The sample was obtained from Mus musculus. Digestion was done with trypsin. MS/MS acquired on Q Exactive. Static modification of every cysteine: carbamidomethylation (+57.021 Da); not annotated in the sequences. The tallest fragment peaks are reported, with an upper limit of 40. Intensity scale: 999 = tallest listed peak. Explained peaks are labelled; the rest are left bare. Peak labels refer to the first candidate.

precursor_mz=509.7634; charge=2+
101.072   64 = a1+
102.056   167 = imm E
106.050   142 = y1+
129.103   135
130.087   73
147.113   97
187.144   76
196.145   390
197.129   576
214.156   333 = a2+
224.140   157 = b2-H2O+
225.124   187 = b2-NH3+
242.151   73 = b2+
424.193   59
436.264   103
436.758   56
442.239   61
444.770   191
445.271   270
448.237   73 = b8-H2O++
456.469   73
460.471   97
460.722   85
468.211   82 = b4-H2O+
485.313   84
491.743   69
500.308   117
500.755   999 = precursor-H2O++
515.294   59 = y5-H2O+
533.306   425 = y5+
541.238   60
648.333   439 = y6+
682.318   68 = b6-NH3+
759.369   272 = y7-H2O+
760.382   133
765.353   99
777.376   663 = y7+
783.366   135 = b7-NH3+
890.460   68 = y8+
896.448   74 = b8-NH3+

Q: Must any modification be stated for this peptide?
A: Modifications to report: none.

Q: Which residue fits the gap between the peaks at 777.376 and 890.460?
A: Between the peaks lies a gap of 113.084, matching leucine or isoleucine (L/I), for which the residue mass is 113.084.

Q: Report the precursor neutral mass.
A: Applying (m/z − 1.00728) × 2 yields 1017.512 Da.

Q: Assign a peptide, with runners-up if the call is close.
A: QLEDGRTLS
Assignment confidence: confident, 99%

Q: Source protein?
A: Ubiquitin-ribosomal protein eS31 fusion protein (Rps27a, P62983), residues 49 to 57 (other genes whose proteins hold it: 6).

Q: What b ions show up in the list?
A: b2.